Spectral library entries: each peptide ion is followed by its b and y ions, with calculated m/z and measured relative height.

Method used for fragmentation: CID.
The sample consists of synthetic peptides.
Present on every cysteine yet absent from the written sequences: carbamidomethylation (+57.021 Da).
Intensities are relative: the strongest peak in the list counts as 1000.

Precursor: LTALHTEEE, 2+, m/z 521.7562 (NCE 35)
BEGIN PEAKS
828.373 ... 1000 "y7"
895.452 ... 900 "b8"
766.409 ... 450 "b7"
448.230 ... 390 "b8++"
215.139 ... 350 "b2"
507.193 ... 280 "y4"
644.252 ... 170 "y5"
465.214 ... 160 "y8++"
757.336 ... 160 "y6"
277.103 ... 150 "y2"
536.319 ... 150 "b5"
929.421 ... 150 "y8"
268.663 ... 130 "b5++"
399.260 ... 70 "b4"
637.367 ... 70 "b6"
406.146 ... 60 "y3"
148.060 ... 50 "y1"
322.630 ... 50 "y5++"
414.690 ... 50 "y7++"
379.172 ... 40 "y6++"
286.176 ... 30 "b3"
383.708 ... 30 "b7++"
319.187 ... 20 "b6++"
END PEAKS

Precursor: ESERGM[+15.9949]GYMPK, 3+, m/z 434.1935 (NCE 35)
BEGIN PEAKS
595.291 ... 1000 "y5"
478.228 ... 830 "y8++"
400.177 ... 570 "y7++"
298.149 ... 350 "y5++"
375.206 ... 330 "y3"
244.166 ... 310 "y2"
371.667 ... 160 "y6++"
538.269 ... 150 "y4"
542.749 ... 140 "y9++"
799.348 ... 90 "y7"
269.638 ... 60 "y4++"
147.113 ... 20 "y1"
586.265 ... 20 "y10++"
742.326 ... 20 "y6"
188.107 ... 10 "y3++"
346.124 ... 10 "b3"
END PEAKS

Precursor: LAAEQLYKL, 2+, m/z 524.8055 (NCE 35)
BEGIN PEAKS
789.414 ... 1000 "b7"
864.483 ... 570 "y7"
260.197 ... 300 "y2"
459.258 ... 300 "b8++"
917.509 ... 260 "b8"
423.260 ... 200 "y3"
626.351 ... 200 "b6"
185.128 ... 140 "b2"
793.445 ... 110 "y6"
513.267 ... 100 "b5"
664.403 ... 100 "y5"
935.520 ... 90 "y8"
385.208 ... 70 "b4"
536.344 ... 70 "y4"
468.263 ... 60 "y8++"
432.745 ... 50 "y7++"
256.166 ... 40 "b3"
END PEAKS

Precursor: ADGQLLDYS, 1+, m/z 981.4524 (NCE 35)
BEGIN PEAKS
876.410 ... 1000 "b8"
713.346 ... 290 "b7"
598.320 ... 170 "b6"
485.235 ... 50 "b5"
795.388 ... 40 "y7"
610.308 ... 30 "y5"
910.415 ... 10 "y8"
END PEAKS

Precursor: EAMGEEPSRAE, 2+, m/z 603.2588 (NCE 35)
BEGIN PEAKS
559.283 ... 1000 "y5"
688.326 ... 300 "y6"
503.219 ... 260 "y9++"
874.390 ... 200 "y8"
518.192 ... 130 "b5"
647.234 ... 130 "b6"
538.737 ... 100 "y10++"
219.098 ... 90 "y2"
494.214 ... 80 "b9++"
817.369 ... 60 "y7"
987.420 ... 60 "b9"
375.199 ... 50 "y3"
201.087 ... 30 "b2"
332.127 ... 30 "b3"
529.732 ... 30 "b10++"
1058.457 ... 30 "b10"
389.149 ... 20 "b4"
437.699 ... 20 "y8++"
1005.431 ... 20 "y9"
462.231 ... 10 "y4"
831.319 ... 10 "b8"
END PEAKS

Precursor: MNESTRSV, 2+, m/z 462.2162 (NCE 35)
BEGIN PEAKS
678.342 ... 1000 "y6"
549.299 ... 710 "y5"
246.091 ... 490 "b2"
375.133 ... 400 "b3"
792.385 ... 390 "y7"
403.677 ... 300 "b7++"
361.219 ... 150 "y3"
719.314 ... 150 "b6"
205.118 ... 140 "y2"
396.696 ... 140 "y7++"
806.346 ... 60 "b7"
360.161 ... 50 "b6++"
339.674 ... 30 "y6++"
563.213 ... 30 "b5"
462.267 ... 10 "y4"
END PEAKS

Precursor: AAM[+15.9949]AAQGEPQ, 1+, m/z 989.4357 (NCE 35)
BEGIN PEAKS
746.314 ... 1000 "b8"
560.250 ... 70 "b6"
432.191 ... 60 "b5"
558.252 ... 40 "y5"
617.271 ... 40 "b7"
843.367 ... 40 "b9"
629.289 ... 30 "y6"
361.154 ... 10 "b4"
700.326 ... 10 "y7"
END PEAKS

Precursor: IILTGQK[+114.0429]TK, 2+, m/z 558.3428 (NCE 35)
BEGIN PEAKS
889.510 ... 1000 "y7"
445.259 ... 850 "y7++"
776.426 ... 670 "y6"
675.378 ... 510 "y5"
227.175 ... 400 "b2"
501.801 ... 220 "y8++"
340.259 ... 130 "b3"
441.307 ... 110 "b4"
490.298 ... 80 "y3"
618.357 ... 80 "y4"
969.573 ... 50 "b8"
868.525 ... 40 "b7"
248.160 ... 30 "y2"
309.682 ... 30 "y4++"
388.717 ... 30 "y6++"
498.329 ... 20 "b5"
626.387 ... 20 "b6"
1002.594 ... 10 "y8"
END PEAKS